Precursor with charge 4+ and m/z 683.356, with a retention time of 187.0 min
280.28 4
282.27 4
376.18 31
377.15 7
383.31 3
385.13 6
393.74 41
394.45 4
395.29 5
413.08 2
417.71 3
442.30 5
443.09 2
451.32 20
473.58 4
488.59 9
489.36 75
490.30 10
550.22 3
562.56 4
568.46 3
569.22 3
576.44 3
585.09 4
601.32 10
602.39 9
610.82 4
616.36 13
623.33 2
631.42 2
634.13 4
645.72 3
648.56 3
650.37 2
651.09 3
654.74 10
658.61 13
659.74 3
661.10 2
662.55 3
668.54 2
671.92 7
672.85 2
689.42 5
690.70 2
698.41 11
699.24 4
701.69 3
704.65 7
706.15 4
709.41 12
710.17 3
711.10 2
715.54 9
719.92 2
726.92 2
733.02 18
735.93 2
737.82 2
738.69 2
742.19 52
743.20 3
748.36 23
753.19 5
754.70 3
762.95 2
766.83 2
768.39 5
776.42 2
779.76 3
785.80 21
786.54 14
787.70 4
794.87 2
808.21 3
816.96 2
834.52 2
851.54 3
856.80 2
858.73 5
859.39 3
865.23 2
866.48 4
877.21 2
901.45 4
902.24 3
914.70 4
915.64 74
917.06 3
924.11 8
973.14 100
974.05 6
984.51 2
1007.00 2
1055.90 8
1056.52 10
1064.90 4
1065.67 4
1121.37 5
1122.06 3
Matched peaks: 376.18 (y1 +K(tmt)), 489.36 (y2 +I), 786.54 (y5 +PSI), 393.74 (y5 2+), 698.41 (b10 2+), 973.14 (b15 2+), 924.11 (b15-H3PO4 2+), 451.32 (y6 2+ or b6 2+), 733.02 (y11 2+ or b11-H3PO4 2+), 915.64 (y14 2+ or b14 2+), 377.15 (y1 isotope), 490.30 (y2 isotope), 787.70 (y5 isotope)
Matches:
  (tmt)-DTQDIVHDLES(ph)PGIDPSIIK(tmt) (likely)
  (tmt)-DT(ph)QDIVHDLESPGIDPSIIK(tmt) (unlikely)
Positional isomers that this scan does not fully resolve.
Source protein: Microtubule-actin cross-linking factor 1, isoforms 6/7 (Macf1, Q69ZZ9) | Protein positions: 1941-1960 | Observed mass: 2729.395 Da

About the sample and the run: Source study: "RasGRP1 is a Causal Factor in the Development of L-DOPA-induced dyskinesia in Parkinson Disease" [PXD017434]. This sample is of Mus musculus origin. For digestion, trypsin was used. Tandem mass spectra were obtained on Orbitrap Fusion by means of CID fragmentation. Fragments were measured at unit resolution, so match them within 0.5 m/z.